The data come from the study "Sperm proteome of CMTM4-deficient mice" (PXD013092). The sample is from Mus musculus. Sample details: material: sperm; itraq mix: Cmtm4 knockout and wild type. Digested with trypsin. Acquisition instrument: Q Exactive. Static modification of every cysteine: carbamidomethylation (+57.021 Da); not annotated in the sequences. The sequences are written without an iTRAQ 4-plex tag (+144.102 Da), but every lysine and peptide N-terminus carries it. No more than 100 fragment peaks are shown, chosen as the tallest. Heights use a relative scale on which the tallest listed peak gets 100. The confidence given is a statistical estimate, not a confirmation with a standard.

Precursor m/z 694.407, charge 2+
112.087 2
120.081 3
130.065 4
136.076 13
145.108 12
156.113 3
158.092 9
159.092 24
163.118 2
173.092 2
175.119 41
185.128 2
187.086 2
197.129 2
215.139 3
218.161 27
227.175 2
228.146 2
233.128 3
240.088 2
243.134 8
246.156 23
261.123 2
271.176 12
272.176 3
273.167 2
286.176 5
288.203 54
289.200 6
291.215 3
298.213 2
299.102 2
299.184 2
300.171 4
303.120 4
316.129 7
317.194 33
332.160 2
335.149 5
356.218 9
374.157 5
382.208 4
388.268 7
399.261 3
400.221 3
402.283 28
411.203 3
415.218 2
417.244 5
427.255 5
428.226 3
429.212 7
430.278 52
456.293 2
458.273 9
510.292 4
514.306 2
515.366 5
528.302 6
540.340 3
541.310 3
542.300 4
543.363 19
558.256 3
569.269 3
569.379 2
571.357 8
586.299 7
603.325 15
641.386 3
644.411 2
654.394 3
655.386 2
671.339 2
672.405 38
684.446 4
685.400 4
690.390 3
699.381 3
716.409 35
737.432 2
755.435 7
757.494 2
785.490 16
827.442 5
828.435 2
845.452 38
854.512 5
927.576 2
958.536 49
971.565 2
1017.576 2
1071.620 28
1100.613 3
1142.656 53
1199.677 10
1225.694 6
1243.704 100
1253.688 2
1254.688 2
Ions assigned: 112.087 is imm R-NH3 | 145.108 is tag ion | 158.092 is y1-NH3 | 159.092 is imm W | 175.119 is y1 | 185.128 is int AL | 215.139 is int LE-CO | 218.161 is a1 | 227.175 is int LL | 243.134 is int LE | 246.156 is b1 | 271.176 is y2-NH3 | 272.176 is int LW-CO | 288.203 is y2 | 289.200 is a2 | 298.213 is int ALL | 299.184 is b2-H2O | 300.171 is int LW | 316.129 is int WE | 317.194 is b2 | 356.218 is int LLE | 400.221 is y3-NH3 | 402.283 is a3 | 411.203 is int ELW-H2O | 417.244 is y3 | 427.255 is int ALLE | 429.212 is int ELW | 430.278 is b3 | 515.366 is a4 | 542.300 is int LELW | 543.363 is b4 | 558.256 is int ELWE | 586.299 is y4-NH3 | 603.325 is y4 | 644.411 is a5 | 654.394 is b5-H2O | 672.405 is b5 | 685.400 is p-H2O^2 | 699.381 is y5-NH3 | 716.409 is y5 | 757.494 is a6 | 785.490 is b6 | 827.442 is y6-H2O | 845.452 is y6 | 958.536 is y7 | 971.565 is b7 | 1071.620 is y8 | 1100.613 is b8 | 1142.656 is y9
Best hit: TALLELWELR
ID confidence: high, 99%
Chemical formula: C62[13C]3H106N15[15N]O17
Matched intensity: 72%
Cleavages seen: 9 of 9
Protein match: Spectrin alpha chain, non-erythrocytic 1 (Sptan1, P16546)
Residues: 450-459
Neutral mass: 1386.799 Da
Residues the ladder does not order: none